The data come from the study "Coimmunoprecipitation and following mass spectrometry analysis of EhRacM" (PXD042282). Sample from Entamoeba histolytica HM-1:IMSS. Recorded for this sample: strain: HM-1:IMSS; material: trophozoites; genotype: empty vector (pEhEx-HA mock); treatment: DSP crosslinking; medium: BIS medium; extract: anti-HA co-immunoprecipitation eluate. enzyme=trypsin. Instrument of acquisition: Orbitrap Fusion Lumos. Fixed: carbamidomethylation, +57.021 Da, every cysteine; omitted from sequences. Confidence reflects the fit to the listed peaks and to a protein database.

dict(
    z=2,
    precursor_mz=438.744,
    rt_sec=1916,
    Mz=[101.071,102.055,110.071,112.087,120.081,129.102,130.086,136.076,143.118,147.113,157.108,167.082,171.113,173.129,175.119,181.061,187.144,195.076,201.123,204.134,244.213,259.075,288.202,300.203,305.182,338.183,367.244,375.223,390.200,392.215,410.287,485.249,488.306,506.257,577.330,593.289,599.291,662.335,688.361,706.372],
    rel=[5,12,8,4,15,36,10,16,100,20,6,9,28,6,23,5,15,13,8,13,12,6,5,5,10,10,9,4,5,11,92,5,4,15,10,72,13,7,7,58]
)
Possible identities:
1. GLLSNSTGK 0.99
Modifications: none
Elemental formula: C36H65N11O14
Monoisotopic mass: 875.4712 Da
Intensity explained: 55%
Backbone bonds with an ion: 7 of 8
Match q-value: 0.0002
Taxon: Entamoeba histolytica
Observed mass: 875.473 Da
Residues the ladder does not order: G1-L2
Peak labels: 129.102 (y(1)-H2O) | 130.086 (y(1)-NH3) | 143.118 (a(2)) | 147.113 (y(1)) | 171.113 (b(2)) | 173.129 (int LS-CO) | 201.123 (int LS) | 204.134 (y(2)) | 305.182 (y(3)) | 392.215 (y(4)) | 506.257 (y(5)) | 593.289 (y(6)) | 688.361 (y(7)-H2O) | 706.372 (y(7))